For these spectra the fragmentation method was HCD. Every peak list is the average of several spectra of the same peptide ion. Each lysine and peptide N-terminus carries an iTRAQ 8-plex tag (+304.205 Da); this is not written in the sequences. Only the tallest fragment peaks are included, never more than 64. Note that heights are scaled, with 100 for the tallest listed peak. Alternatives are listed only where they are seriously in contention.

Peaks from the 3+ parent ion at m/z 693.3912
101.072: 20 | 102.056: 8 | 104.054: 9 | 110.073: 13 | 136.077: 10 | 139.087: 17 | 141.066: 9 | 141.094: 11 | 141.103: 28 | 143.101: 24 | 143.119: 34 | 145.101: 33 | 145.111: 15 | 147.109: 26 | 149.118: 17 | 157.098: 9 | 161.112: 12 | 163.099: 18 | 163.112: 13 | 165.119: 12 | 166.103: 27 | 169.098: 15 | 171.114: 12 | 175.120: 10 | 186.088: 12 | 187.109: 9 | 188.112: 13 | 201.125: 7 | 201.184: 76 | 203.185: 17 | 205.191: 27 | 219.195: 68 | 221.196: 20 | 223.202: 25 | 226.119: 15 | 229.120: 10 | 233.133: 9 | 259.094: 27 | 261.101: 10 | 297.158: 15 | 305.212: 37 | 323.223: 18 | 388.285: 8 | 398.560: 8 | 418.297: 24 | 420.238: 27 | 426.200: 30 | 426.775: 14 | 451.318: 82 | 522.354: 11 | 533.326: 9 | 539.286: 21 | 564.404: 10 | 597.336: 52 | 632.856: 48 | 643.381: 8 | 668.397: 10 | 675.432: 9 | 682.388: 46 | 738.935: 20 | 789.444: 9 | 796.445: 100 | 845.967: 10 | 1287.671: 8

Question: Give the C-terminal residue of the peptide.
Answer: Alanine, symbol A.

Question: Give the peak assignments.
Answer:
Q immonium 101.072
E immonium 102.056
intact tag 305.212
b1 420.238
b2(2+) 426.775
b5(2+) 597.336
b6(2+) 632.856
b7(2+) 682.388
b8(2+) 738.935
b9(2+) 796.445

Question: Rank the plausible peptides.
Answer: DKPEDAVLDVQGIA
Match confidence: 99%

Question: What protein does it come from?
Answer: Acid stress chaperone HdeA (hdeA, P0AES9), residues 64 to 77.

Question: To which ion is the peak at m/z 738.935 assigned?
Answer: You are looking at b8(2+) at m/z 738.935, which corresponds to the first 8 residues (DKPEDAVL), charge 2+.